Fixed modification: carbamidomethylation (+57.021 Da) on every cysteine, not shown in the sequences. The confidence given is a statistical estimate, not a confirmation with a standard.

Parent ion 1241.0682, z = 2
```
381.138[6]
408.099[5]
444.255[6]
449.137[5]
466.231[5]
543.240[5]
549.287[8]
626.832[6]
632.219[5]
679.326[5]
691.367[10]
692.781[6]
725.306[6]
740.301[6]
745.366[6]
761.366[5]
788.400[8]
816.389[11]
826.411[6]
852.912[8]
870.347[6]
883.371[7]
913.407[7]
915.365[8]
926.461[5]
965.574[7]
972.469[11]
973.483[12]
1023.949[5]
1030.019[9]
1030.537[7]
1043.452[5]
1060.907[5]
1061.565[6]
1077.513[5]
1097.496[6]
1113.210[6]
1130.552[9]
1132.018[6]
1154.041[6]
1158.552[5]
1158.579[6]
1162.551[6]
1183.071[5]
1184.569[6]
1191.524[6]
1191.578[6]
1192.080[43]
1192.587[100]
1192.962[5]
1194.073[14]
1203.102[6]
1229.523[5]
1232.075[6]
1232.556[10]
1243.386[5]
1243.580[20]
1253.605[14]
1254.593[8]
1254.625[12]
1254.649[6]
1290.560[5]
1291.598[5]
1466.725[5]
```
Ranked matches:
1) S[+79.9663]AGELPAAHTAAAPGTPGEAAETPAR	0.70
Measured neutral mass: 2480.122 Da
Identified fragments: 444.255 y4, 816.389 b9-H3PO4, 826.411 y8-H2O, 852.912 y18²⁺, 972.469 y21²⁺, 1130.552 b13-H3PO4, 1154.041 b25²⁺, 1192.080 p-H3PO4²⁺, 1192.587 p-H3PO4²⁺+i, 1232.075 p-H2O²⁺, 1232.556 p-NH3²⁺, 1253.605 y13, 1466.725 y16

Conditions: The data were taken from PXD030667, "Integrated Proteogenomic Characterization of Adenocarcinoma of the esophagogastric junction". The sample was taken from Homo sapiens. Protease used: trypsin. These spectra were measured on autoflex.